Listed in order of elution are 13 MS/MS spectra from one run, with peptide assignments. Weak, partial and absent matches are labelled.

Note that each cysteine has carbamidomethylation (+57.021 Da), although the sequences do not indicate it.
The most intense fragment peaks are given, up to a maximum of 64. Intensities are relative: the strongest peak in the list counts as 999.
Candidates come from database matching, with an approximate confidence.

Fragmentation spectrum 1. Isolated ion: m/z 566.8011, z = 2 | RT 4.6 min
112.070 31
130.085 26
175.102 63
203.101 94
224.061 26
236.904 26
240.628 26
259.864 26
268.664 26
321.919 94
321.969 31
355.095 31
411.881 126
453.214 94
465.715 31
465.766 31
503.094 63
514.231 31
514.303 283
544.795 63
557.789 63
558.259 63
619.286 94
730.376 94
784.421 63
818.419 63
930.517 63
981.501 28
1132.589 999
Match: TTLSTDPNRK
Confidence in the match: fairly high, 90%
Matched peaks:
112.070 31 ?
130.085 26 y(1)-NH3
175.102 63 ?
203.101 94 b(2)
224.061 26 ?
236.904 26 ?
240.628 26 ?
259.864 26 ?
268.664 26 ?
321.919 94 ?
321.969 31 ?
355.095 31 ?
411.881 126 ?
453.214 94 ?
465.715 31 ?
465.766 31 ?
503.094 63 ?
514.231 31 ?
514.303 283 y(4)
544.795 63 ?
557.789 63 prec-H2O 2+
558.259 63 ?
619.286 94 b(6)
730.376 94 y(6)
784.421 63 ?
818.419 63 ?
930.517 63 ?
981.501 28 ?
1132.589 999 prec

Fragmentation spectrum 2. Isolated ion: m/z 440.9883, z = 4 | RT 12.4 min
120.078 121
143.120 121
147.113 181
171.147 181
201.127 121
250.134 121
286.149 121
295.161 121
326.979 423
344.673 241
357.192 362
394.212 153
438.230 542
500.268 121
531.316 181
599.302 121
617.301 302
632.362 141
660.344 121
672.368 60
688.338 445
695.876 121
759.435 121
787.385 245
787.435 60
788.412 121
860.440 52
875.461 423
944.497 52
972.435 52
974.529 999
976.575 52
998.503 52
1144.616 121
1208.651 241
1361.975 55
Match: ERAPYAVVGDATVEKR
Confidence in the match: high, 99%
Matched peaks:
120.078 121 ?
143.120 121 ?
147.113 181 ?
171.147 181 ?
201.127 121 ?
250.134 121 ?
286.149 121 b(2)
295.161 121 ?
326.979 423 ?
344.673 241 b(6) 2+
357.192 362 b(3)
394.212 153 b(7) 2+
438.230 542 y(8) 2+
500.268 121 ?
531.316 181 y(4)
599.302 121 b(5)-H2O
617.301 302 b(5)
632.362 141 y(5)
660.344 121 a(6)
672.368 60 ?
688.338 445 b(6)
695.876 121 ?
759.435 121 ?
787.385 245 ?
787.435 60 ?
788.412 121 ?
860.440 52 ?
875.461 423 y(8)
944.497 52 ?
972.435 52 ?
974.529 999 y(9)
976.575 52 ?
998.503 52 ?
1144.616 121 y(11)
1208.651 241 ?
1361.975 55 ?

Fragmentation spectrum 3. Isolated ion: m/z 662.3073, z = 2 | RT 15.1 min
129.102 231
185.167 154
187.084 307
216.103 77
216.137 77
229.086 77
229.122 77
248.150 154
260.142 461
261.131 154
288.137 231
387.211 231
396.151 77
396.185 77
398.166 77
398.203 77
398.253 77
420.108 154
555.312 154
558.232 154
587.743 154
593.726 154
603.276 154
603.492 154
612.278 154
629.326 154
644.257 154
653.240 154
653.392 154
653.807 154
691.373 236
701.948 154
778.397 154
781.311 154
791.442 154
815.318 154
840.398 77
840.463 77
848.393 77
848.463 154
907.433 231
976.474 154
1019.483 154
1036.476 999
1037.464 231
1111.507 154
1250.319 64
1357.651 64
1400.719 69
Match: TWEESGESALSK
Confidence in the match: fairly high, 90%
Matched peaks:
129.102 231 y(1)-H2O
185.167 154 ?
187.084 307 ?
216.103 77 ?
216.137 77 y(2)-H2O
229.086 77 ?
229.122 77 ?
248.150 154 ?
260.142 461 a(2)
261.131 154 ?
288.137 231 b(2)
387.211 231 ?
396.151 77 ?
396.185 77 ?
398.166 77 ?
398.203 77 ?
398.253 77 ?
420.108 154 ?
555.312 154 ?
558.232 154 ?
587.743 154 ?
593.726 154 ?
603.276 154 y(11)-NH3 2+
603.492 154 ?
612.278 154 ?
629.326 154 ?
644.257 154 ?
653.240 154 ?
653.392 154 ?
653.807 154 ?
691.373 236 y(7)
701.948 154 ?
778.397 154 y(8)
781.311 154 ?
791.442 154 ?
815.318 154 ?
840.398 77 ?
840.463 77 ?
848.393 77 ?
848.463 154 ?
907.433 231 y(9)
976.474 154 ?
1019.483 154 ?
1036.476 999 y(10)
1037.464 231 ?
1111.507 154 ?
1250.319 64 ?
1357.651 64 ?
1400.719 69 ?

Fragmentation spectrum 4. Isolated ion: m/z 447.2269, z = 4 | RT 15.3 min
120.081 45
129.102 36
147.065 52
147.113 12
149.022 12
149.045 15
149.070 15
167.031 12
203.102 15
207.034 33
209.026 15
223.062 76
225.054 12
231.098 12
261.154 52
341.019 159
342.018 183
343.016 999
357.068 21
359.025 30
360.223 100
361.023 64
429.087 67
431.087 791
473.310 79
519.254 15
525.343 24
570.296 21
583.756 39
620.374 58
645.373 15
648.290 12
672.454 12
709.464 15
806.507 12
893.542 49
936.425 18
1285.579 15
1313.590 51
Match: TEKFGDKCAEFLVNK
Confidence in the match: fairly high, 90%
Matched peaks:
120.081 45 imm F
129.102 36 y(1)-H2O
147.065 52 ?
147.113 12 y(1)
149.022 12 ?
149.045 15 ?
149.070 15 ?
167.031 12 ?
203.102 15 a(2)
207.034 33 ?
209.026 15 ?
223.062 76 ?
225.054 12 ?
231.098 12 b(2)
261.154 52 y(2)
341.019 159 ?
342.018 183 ?
343.016 999 ?
357.068 21 ?
359.025 30 ?
360.223 100 y(3)
361.023 64 ?
429.087 67 ?
431.087 791 ?
473.310 79 y(4)
519.254 15 ?
525.343 24 ?
570.296 21 ?
583.756 39 b(10) 2+
620.374 58 y(5)
645.373 15 ?
648.290 12 b(11)-H2O 2+
672.454 12 ?
709.464 15 ?
806.507 12 ?
893.542 49 ?
936.425 18 ?
1285.579 15 a(11)
1313.590 51 b(11)

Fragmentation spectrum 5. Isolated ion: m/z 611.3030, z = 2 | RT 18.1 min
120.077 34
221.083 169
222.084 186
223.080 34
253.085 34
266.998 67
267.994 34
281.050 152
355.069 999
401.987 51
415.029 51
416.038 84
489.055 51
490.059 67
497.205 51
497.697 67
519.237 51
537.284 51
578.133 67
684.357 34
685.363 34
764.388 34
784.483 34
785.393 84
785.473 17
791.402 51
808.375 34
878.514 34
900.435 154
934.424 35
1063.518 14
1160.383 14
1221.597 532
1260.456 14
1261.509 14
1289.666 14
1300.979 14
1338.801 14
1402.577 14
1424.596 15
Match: ALHDTFSAFGR
Confidence in the match: fairly high, 90%
Matched peaks:
120.077 34 ?
221.083 169 ?
222.084 186 ?
223.080 34 ?
253.085 34 ?
266.998 67 ?
267.994 34 ?
281.050 152 ?
355.069 999 ?
401.987 51 ?
415.029 51 ?
416.038 84 ?
489.055 51 ?
490.059 67 ?
497.205 51 ?
497.697 67 ?
519.237 51 y(9) 2+
537.284 51 y(5)
578.133 67 ?
684.357 34 y(6)
685.363 34 ?
764.388 34 ?
784.483 34 ?
785.393 84 y(7)
785.473 17 ?
791.402 51 ?
808.375 34 ?
878.514 34 ?
900.435 154 y(8)
934.424 35 ?
1063.518 14 ?
1160.383 14 ?
1221.597 532 ?
1260.456 14 ?
1261.509 14 ?
1289.666 14 ?
1300.979 14 ?
1338.801 14 ?
1402.577 14 ?
1424.596 15 ?

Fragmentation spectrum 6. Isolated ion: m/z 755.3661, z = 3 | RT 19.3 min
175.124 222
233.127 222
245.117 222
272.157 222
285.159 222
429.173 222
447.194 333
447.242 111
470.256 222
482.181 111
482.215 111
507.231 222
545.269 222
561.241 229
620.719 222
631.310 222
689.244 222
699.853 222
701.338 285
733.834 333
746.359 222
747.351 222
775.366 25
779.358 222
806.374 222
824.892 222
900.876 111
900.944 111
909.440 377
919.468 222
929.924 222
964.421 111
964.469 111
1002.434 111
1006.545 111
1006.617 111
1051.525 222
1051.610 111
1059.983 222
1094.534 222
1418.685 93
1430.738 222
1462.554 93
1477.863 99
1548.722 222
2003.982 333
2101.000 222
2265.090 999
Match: YPWGLVEVENDKHCDFKK
Confidence in the match: low, 60%
Matched peaks:
175.124 222 ?
233.127 222 a(2)
245.117 222 ?
272.157 222 ?
285.159 222 ?
429.173 222 ?
447.194 333 b(3)
447.242 111 ?
470.256 222 ?
482.181 111 ?
482.215 111 ?
507.231 222 ?
545.269 222 ?
561.241 229 ?
620.719 222 ?
631.310 222 ?
689.244 222 ?
699.853 222 ?
701.338 285 y(11)-H2O 2+
733.834 333 ?
746.359 222 ?
747.351 222 ?
775.366 25 b(13)-H2O 2+
779.358 222 ?
806.374 222 ?
824.892 222 ?
900.876 111 ?
900.944 111 y(15)-NH3 2+
909.440 377 y(15) 2+
919.468 222 ?
929.924 222 ?
964.421 111 ?
964.469 111 ?
1002.434 111 ?
1006.545 111 ?
1006.617 111 ?
1051.525 222 ?
1051.610 111 ?
1059.983 222 ?
1094.534 222 ?
1418.685 93 ?
1430.738 222 ?
1462.554 93 ?
1477.863 99 ?
1548.722 222 y(12)
2003.982 333 y(16)
2101.000 222 y(17)
2265.090 999 ?

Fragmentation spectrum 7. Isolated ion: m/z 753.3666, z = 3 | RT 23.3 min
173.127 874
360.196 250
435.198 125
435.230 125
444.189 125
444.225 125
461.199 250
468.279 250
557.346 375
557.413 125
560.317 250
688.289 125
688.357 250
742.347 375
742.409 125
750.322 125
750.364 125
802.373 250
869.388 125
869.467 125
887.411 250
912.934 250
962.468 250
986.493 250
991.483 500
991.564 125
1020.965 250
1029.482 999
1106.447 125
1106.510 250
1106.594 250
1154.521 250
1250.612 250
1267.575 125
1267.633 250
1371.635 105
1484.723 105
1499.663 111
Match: SISLRPGFMYDSESQSLNAR
Confidence in the match: fairly high, 90%
Matched peaks:
173.127 874 a(2)
360.196 250 y(3)
435.198 125 ?
435.230 125 ?
444.189 125 ?
444.225 125 ?
461.199 250 ?
468.279 250 ?
557.346 375 b(5)
557.413 125 ?
560.317 250 y(5)
688.289 125 ?
688.357 250 ?
742.347 375 b(13) 2+
742.409 125 ?
750.322 125 ?
750.364 125 ?
802.373 250 ?
869.388 125 ?
869.467 125 ?
887.411 250 y(8)-NH3
912.934 250 ?
962.468 250 ?
986.493 250 ?
991.483 500 y(9)
991.564 125 ?
1020.965 250 y(18)-NH3 2+
1029.482 999 y(18) 2+
1106.447 125 ?
1106.510 250 y(10)
1106.594 250 ?
1154.521 250 ?
1250.612 250 b(11)-NH3
1267.575 125 ?
1267.633 250 b(11)
1371.635 105 ?
1484.723 105 ?
1499.663 111 ?

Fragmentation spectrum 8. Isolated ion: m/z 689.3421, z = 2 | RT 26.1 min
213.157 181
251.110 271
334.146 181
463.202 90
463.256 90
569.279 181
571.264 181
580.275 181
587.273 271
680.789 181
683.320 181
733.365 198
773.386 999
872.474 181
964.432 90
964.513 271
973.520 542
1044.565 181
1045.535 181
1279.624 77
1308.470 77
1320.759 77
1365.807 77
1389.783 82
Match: EGFATVPDVTWR
Confidence in the match: fairly high, 90%
Matched peaks:
213.157 181 ?
251.110 271 ?
334.146 181 b(3)
463.202 90 ?
463.256 90 ?
569.279 181 ?
571.264 181 ?
580.275 181 ?
587.273 271 ?
680.789 181 ?
683.320 181 ?
733.365 198 ?
773.386 999 y(6)
872.474 181 y(7)
964.432 90 ?
964.513 271 ?
973.520 542 y(8)
1044.565 181 y(9)
1045.535 181 ?
1279.624 77 ?
1308.470 77 ?
1320.759 77 ?
1365.807 77 ?
1389.783 82 ?

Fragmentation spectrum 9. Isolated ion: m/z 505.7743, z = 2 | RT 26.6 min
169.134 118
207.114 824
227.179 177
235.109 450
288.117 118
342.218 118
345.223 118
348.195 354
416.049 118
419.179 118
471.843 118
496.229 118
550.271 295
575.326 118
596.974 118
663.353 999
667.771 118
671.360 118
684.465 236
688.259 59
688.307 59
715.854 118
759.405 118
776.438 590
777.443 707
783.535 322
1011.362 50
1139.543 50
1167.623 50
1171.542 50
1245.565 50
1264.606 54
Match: SFLLNFNR
Confidence in the match: high, 98%
Matched peaks:
169.134 118 ?
207.114 824 a(2)
227.179 177 ?
235.109 450 b(2)
288.117 118 ?
342.218 118 ?
345.223 118 ?
348.195 354 b(3)
416.049 118 ?
419.179 118 ?
471.843 118 ?
496.229 118 ?
550.271 295 y(4)
575.326 118 b(5)
596.974 118 ?
663.353 999 y(5)
667.771 118 ?
671.360 118 ?
684.465 236 ?
688.259 59 ?
688.307 59 ?
715.854 118 ?
759.405 118 y(6)-NH3
776.438 590 y(6)
777.443 707 ?
783.535 322 ?
1011.362 50 ?
1139.543 50 ?
1167.623 50 ?
1171.542 50 ?
1245.565 50 ?
1264.606 54 ?

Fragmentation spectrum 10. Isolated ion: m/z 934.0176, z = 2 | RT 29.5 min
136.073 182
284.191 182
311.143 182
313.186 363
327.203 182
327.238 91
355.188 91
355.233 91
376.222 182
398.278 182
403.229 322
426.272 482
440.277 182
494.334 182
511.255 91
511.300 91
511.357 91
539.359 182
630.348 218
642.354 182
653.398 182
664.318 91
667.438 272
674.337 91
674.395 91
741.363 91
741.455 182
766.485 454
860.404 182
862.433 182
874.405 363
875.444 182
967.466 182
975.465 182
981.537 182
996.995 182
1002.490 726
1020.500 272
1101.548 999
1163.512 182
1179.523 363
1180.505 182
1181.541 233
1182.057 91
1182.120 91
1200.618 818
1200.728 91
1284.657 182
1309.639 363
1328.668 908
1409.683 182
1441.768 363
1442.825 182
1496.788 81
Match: VAIAALQVVQDENLVER
Confidence in the match: high, 99%
Matched peaks:
136.073 182 ?
284.191 182 ?
311.143 182 ?
313.186 363 internal ALQ
327.203 182 internal QVV
327.238 91 a(4)
355.188 91 ?
355.233 91 b(4)
376.222 182 ?
398.278 182 a(5)
403.229 322 y(3)
426.272 482 b(5)
440.277 182 ?
494.334 182 ?
511.255 91 ?
511.300 91 ?
511.357 91 a(6)
539.359 182 b(6)
630.348 218 y(5)
642.354 182 ?
653.398 182 ?
664.318 91 ?
667.438 272 ?
674.337 91 ?
674.395 91 ?
741.363 91 ?
741.455 182 ?
766.485 454 b(8)
860.404 182 ?
862.433 182 ?
874.405 363 ?
875.444 182 ?
967.466 182 ?
975.465 182 ?
981.537 182 ?
996.995 182 ?
1002.490 726 y(8)
1020.500 272 ?
1101.548 999 y(9)
1163.512 182 ?
1179.523 363 ?
1180.505 182 ?
1181.541 233 ?
1182.057 91 ?
1182.120 91 ?
1200.618 818 y(10)
1200.728 91 ?
1284.657 182 ?
1309.639 363 ?
1328.668 908 y(11)
1409.683 182 ?
1441.768 363 y(12)
1442.825 182 ?
1496.788 81 ?

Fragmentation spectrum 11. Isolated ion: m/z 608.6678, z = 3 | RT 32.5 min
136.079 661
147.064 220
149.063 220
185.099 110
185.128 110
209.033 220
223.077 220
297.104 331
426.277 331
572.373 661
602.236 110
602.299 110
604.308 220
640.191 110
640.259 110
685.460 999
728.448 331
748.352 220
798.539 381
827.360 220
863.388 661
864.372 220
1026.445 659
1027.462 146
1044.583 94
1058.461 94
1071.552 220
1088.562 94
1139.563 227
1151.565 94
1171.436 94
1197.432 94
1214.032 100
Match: GGFKDVGSDYLLAQLIK
Confidence in the match: fairly high, 90%
Matched peaks:
136.079 661 imm Y
147.064 220 ?
149.063 220 ?
185.099 110 ?
185.128 110 internal LA
209.033 220 ?
223.077 220 ?
297.104 331 ?
426.277 331 ?
572.373 661 y(5)
602.236 110 ?
602.299 110 ?
604.308 220 b(6)
640.191 110 ?
640.259 110 ?
685.460 999 y(6)
728.448 331 ?
748.352 220 b(8)
798.539 381 y(7)
827.360 220 ?
863.388 661 b(9)
864.372 220 ?
1026.445 659 b(10)
1027.462 146 ?
1044.583 94 ?
1058.461 94 ?
1071.552 220 ?
1088.562 94 ?
1139.563 227 ?
1151.565 94 ?
1171.436 94 ?
1197.432 94 ?
1214.032 100 ?

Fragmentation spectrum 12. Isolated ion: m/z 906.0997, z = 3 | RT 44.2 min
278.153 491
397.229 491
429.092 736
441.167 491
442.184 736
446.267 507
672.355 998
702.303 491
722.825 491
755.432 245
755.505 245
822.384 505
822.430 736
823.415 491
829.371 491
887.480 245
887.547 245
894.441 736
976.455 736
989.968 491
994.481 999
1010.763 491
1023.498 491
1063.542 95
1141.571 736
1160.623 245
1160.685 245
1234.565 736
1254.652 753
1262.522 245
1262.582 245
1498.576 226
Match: SAVDSIVGSCGNDVTLFTAFNDLWK
Confidence in the match: fairly high, 90%
Matched peaks:
278.153 491 ?
397.229 491 ?
429.092 736 ?
441.167 491 ?
442.184 736 ?
446.267 507 ?
672.355 998 b(7)
702.303 491 ?
722.825 491 ?
755.432 245 ?
755.505 245 ?
822.384 505 ?
822.430 736 y(6)
823.415 491 ?
829.371 491 ?
887.480 245 ?
887.547 245 ?
894.441 736 ?
976.455 736 b(10)
989.968 491 ?
994.481 999 y(8)
1010.763 491 ?
1023.498 491 ?
1063.542 95 ?
1141.571 736 y(9)
1160.623 245 ?
1160.685 245 ?
1234.565 736 ?
1254.652 753 y(10)
1262.522 245 b(13)
1262.582 245 ?
1498.576 226 ?

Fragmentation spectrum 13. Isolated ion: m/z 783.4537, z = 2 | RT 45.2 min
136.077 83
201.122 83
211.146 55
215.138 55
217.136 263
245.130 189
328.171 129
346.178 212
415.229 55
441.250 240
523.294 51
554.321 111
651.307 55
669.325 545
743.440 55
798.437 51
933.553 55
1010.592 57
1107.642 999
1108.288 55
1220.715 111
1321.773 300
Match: MLTLPLVFYVLEK
Confidence in the match: fairly high, 90%
Matched peaks:
136.077 83 imm Y
201.122 83 ?
211.146 55 internal LP
215.138 55 internal LT
217.136 263 a(2)
245.130 189 b(2)
328.171 129 b(3)-H2O
346.178 212 b(3)
415.229 55 ?
441.250 240 b(4)-H2O
523.294 51 internal LVFY
554.321 111 y(9) 2+
651.307 55 ?
669.325 545 ?
743.440 55 ?
798.437 51 y(6)
933.553 55 ?
1010.592 57 y(8)
1107.642 999 y(9)
1108.288 55 ?
1220.715 111 y(10)
1321.773 300 y(11)

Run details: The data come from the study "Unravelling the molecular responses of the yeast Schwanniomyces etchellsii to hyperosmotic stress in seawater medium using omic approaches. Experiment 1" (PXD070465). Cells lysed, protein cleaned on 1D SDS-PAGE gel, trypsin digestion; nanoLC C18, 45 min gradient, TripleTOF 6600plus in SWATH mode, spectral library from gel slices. Recorded for this sample: organism: Schwanniomyces etchellsii; strain: CECT 11406; material: yeast cells. Enzymatic digestion was performed using trypsin. Instrument for these spectra: TripleTOF 6600+.